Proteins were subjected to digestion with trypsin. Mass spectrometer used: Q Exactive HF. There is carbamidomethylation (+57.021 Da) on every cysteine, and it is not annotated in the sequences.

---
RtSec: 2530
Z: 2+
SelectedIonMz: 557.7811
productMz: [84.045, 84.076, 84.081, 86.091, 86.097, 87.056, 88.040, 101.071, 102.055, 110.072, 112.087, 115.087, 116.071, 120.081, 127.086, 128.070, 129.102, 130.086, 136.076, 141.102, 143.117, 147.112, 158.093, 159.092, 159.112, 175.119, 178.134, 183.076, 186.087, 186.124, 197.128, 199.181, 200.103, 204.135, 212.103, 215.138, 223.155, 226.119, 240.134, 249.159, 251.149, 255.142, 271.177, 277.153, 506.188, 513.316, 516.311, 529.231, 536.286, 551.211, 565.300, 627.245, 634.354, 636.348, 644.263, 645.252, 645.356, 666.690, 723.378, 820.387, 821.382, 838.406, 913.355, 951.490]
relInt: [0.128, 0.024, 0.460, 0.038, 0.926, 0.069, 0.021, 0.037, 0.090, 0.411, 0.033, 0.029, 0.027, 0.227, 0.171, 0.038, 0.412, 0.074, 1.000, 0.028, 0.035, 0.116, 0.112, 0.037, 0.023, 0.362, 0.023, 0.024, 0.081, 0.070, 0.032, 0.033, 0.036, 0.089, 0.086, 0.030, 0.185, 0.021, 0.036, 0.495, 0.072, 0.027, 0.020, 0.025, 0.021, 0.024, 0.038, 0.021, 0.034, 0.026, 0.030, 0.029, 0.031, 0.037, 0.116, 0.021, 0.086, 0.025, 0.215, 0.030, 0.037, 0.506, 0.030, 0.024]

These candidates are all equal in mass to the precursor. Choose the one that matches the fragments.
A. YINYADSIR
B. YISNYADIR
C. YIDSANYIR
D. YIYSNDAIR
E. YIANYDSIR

Option: C; peptide: YIDSANYIR. b and y ions that find a matching peak: 4 for A, 4 for B, 6 for C, 4 for D and 4 for E.

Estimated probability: 0.99
Ions assigned:
136.076  Y immonium
86.097  L/I immonium
838.406  y7
249.159  a2
175.119  y1
723.378  y6
158.093  y1-NH3
186.087  internal AN
87.056  N immonium
821.382  y7-NH3
636.348  y5
112.087  R-NH3 immonium
277.153  b2
951.490  y8
88.040  D immonium
271.177  y2-NH3